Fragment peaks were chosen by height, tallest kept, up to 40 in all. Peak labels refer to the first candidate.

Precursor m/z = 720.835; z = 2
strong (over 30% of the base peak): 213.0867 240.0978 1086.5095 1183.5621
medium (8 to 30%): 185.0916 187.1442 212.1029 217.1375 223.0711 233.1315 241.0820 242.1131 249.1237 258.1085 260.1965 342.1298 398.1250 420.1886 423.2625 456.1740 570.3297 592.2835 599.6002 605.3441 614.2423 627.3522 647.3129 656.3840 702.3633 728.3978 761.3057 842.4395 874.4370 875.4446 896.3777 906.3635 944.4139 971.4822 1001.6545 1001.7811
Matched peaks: 260.1965 y2 +LK | 423.2625 y3 +Y | 570.3297 y4 +F | 627.3522 y5 +G | 728.3978 y6 +T | 842.4395 y7 +N | 971.4822 y8 +E | 1086.5095 y9 +D | 1183.5621 y10 +P | 592.2835 y10²⁺ | 258.1085 b2 +EQ | 647.3129 y11-H2O²⁺ | 240.0978 b2-H2O | 241.0820 b2-NH3 | 185.0916 int. PD-CO | 213.0867 int. PD | 342.1298 int. PDE | 420.1886 int. NTGF | 456.1740 int. PDEN | 614.2423 int. PDENTG
Top hit: EQPDENTGFYLK (confidence 0.99)
Monoisotopic mass: 1439.6569 Da
Share of listed intensity explained: 65%
Cleavages seen: 9 of 11
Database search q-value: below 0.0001
Protein match: DNA-directed DNA polymerase (CT2284, Q8KA84)
Position in protein: 739-750
Precursor neutral mass: 1439.655 Da

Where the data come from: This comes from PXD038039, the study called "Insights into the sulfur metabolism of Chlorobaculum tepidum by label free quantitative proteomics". Sample origin: Chlorobaculum tepidum TLS. The sample: material: whole cell lysate; time: 20 hours post incubation. For digestion, trypsin was used. Fragmentation | HCD.